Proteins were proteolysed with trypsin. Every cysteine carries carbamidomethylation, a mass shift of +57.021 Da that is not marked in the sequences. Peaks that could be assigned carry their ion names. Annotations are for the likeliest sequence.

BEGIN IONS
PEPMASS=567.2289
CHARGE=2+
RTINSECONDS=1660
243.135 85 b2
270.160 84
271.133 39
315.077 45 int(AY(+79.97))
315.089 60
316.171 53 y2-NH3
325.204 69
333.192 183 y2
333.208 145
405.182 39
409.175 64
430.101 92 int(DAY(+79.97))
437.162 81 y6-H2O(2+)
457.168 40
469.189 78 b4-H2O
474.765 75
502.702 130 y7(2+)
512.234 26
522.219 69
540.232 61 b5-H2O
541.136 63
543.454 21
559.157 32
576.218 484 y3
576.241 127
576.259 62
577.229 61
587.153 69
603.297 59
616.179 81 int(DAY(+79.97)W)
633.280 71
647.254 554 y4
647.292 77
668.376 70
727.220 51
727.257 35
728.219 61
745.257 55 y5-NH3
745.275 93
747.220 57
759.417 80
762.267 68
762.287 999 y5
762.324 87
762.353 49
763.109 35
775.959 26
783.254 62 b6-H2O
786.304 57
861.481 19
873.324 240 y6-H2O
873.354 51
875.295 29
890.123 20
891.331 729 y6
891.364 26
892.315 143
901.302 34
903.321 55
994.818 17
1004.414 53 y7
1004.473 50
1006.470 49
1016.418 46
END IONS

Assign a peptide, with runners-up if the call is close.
{"ELEDAY(+79.97)WK": "secure"}

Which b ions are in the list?
b2.